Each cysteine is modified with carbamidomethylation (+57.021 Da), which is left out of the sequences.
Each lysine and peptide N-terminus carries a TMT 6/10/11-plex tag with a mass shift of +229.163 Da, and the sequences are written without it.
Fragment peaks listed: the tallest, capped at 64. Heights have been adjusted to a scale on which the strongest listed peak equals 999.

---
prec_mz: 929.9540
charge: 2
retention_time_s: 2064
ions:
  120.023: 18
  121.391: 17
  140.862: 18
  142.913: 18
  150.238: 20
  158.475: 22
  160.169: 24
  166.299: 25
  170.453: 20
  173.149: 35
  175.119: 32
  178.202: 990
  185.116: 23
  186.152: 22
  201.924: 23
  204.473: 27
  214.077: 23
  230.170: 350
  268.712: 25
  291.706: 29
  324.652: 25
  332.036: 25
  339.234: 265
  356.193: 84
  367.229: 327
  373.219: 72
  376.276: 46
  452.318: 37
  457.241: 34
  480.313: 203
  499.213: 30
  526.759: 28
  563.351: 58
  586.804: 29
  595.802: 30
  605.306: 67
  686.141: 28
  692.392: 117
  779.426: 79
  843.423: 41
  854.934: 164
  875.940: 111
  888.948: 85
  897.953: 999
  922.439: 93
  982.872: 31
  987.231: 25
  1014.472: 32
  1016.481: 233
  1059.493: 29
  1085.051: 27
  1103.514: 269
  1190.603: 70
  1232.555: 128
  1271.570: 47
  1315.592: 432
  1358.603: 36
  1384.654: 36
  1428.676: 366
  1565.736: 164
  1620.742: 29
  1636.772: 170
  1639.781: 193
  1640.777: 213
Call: HLM[Oxidation]ESPANEMTPTR [secure, 99%]
Mods: oxidation on M3
Molecular formula: C74[13C]4H128N21[15N]O26S2
Precursor mass error: +1.0 ppm
Explained intensity: 60%
Backbone bonds with an ion: 8 of 13
Organism: Mus musculus
Precursor neutral mass: 1857.893 Da
Fragment matches: 175.119: y1; 230.170: intact tag; 339.234: a1; 356.193: y3-NH3; 367.229: b1; 373.219: y3; 452.318: a2; 457.241: y4-NH3; 480.313: b2; 563.351: b3-CH4SO; 605.306: y5; 692.392: b4-CH4SO; 779.426: b5-CH4SO; 843.423: b5; 897.953: prec-CH4SO++; 1016.481: y9; 1103.514: y10; 1190.603: b9-CH4SO; 1232.555: y11; 1315.592: y12-CH4SO; 1428.676: y13-CH4SO; 1565.736: b12-H2O

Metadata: Origin (species): Mus musculus. The sample: run type: fraction series; material: liver; genotype: Hlcs floxed; time: 24 h fasted; tmt mix: eGFP-injected control and iCre-injected Hlcs liver knockout; fraction: 24. Protease used: trypsin. Peptides were fragmented with HCD and the spectra were recorded on Orbitrap Fusion Lumos.